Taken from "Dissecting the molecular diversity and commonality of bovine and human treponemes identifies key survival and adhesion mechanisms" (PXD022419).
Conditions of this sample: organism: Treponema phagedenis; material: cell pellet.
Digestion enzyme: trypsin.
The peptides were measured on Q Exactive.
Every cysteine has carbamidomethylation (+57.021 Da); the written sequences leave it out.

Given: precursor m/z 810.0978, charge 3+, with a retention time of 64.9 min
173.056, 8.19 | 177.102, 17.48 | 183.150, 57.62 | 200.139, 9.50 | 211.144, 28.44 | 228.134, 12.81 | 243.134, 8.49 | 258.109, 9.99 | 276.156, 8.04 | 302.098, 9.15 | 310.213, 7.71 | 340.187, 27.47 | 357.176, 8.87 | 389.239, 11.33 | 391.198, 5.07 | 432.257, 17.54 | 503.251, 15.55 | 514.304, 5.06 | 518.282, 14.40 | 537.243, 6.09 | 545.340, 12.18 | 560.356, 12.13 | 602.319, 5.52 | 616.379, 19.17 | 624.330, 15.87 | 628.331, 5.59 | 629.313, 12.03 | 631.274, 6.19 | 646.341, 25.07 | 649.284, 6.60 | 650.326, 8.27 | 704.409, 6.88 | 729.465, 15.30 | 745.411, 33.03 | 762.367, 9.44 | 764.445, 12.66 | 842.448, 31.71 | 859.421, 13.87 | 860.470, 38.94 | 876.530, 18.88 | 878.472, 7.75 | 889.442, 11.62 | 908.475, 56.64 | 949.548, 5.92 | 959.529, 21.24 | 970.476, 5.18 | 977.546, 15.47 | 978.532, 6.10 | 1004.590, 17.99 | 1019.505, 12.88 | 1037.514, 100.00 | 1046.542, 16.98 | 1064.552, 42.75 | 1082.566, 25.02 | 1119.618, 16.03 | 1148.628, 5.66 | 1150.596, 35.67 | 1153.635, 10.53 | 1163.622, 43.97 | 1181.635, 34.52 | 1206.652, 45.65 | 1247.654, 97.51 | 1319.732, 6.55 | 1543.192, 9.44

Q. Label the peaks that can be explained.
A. y8 1037.51; y10 1247.65; internal-PI-CO 183.15; y7 908.48; b12-H2O 1163.62; b11-H2O 1064.55; y9 1150.60; b12 1181.64; y6 745.41; b16²⁺ 842.45; internal-PI 211.14; internal-PIE 340.19; y5 646.34; b11 1082.57; a2 177.10; y10²⁺ 624.33; internal-PIEY 503.25; y4 518.28; y8-H2O 1019.51; internal-VQ 228.13; b7 764.45; internal-PIVLH 560.36; y5-NH3 629.31; y3 389.24; a12 1153.64; internal-QE 258.11; internal-VQ-CO 200.14; internal-VQE 357.18; internal-IE 243.13; y2 276.16; internal-PIV 310.21; y5-H2O 628.33; internal-PIEYV 602.32; internal-YVQ 391.20; b5 514.30

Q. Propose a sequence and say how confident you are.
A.
* GFPIVLHGSSSVPIEYVQEIEK 99%

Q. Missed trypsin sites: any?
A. None.

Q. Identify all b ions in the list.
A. b5, b7, b11, b12 and b16.

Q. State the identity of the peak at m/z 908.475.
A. The ion at m/z 908.475 is y7, corresponding to the last 7 residues (YVQEIEK), charge 1+.